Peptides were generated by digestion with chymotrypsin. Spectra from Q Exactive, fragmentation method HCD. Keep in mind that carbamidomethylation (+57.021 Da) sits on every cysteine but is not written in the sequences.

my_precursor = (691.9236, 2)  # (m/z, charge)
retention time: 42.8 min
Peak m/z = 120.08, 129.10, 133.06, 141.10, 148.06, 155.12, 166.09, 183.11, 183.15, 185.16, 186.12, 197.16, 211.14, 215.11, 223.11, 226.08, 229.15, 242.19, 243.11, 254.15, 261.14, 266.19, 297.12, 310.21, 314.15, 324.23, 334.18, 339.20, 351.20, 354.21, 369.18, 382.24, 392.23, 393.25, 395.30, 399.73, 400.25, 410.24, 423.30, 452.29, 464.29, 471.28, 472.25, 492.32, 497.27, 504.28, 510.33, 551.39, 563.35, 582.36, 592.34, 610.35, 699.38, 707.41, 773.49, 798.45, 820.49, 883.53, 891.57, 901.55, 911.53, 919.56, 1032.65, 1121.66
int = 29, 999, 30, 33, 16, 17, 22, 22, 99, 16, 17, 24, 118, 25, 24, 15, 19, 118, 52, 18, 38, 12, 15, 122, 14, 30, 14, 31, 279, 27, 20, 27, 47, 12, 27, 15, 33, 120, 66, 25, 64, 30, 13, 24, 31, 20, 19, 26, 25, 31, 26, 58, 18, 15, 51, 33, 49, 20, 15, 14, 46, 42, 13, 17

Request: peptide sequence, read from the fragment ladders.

Taking the precursor at m/z 691.9236 with its charge of 2+, we get a neutral mass of 1381.833 Da.

y ions in order from the C-terminus, measured from water plus a proton (19.018):
y1 166.09: +147.07 = F
y2 223.11: +57.02 = G
y3 351.20: +128.09 = K
y4 464.29: +113.09 = L/I
y5 563.35: +99.06 = V
y7 773.49: +210.14 = a gap that may be L/I + P (this step gives no order)
Remaining mass between the last y ion and MH+: 609.35 = a gap that this step does not resolve

With a proton (1.007) as the starting point, the b ladder from the N-terminus reads:
b? 339.20: +338.19 = a gap that this step does not resolve
b? 410.24: +71.04 = A
b? 497.27: +87.03 = S
b? 610.35: +113.08 = L/I
b? 707.41: +97.06 = P
b? 820.49: +113.08 = L/I
b? 919.56: +99.07 = V
b? 1032.65: +113.09 = L/I
Last b ion to MH+ minus water: 332.18 = a gap that this step does not resolve

Combined: {338.19}ASLPLVLKGF. These steps give only the mass of each gap. Any L could be I.

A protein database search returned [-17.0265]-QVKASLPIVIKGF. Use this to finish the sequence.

338.19 = [-17.0265]-QVK (calculated 338.195)
Calculated mass 1381.833 Da; observed 1381.833 Da.

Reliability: secure
Fragment annotation: y1+ = 166.09, y2+ = 223.11, y3+ = 351.20, y4+ = 464.29, y5+ = 563.35, y7+ = 773.49, b3+ = 339.20, b4+ = 410.24, b5+ = 497.27, b6+ = 610.35, b7+ = 707.41, b7++ = 354.21, b8+ = 820.49, b9+ = 919.56, b10+ = 1032.65, y3-NH3+ = 334.18, b4-H2O+ = 392.23, b6-H2O+ = 592.34, b9-H2O+ = 901.55, a2+ = 183.11, a4+ = 382.24, a6+ = 582.36, a9+ = 891.57, int PIV = 310.21, int LPI = 324.23, int KASL = 400.25, int LPIV = 423.30, int PIVIK = 551.39, Imm-F = 120.08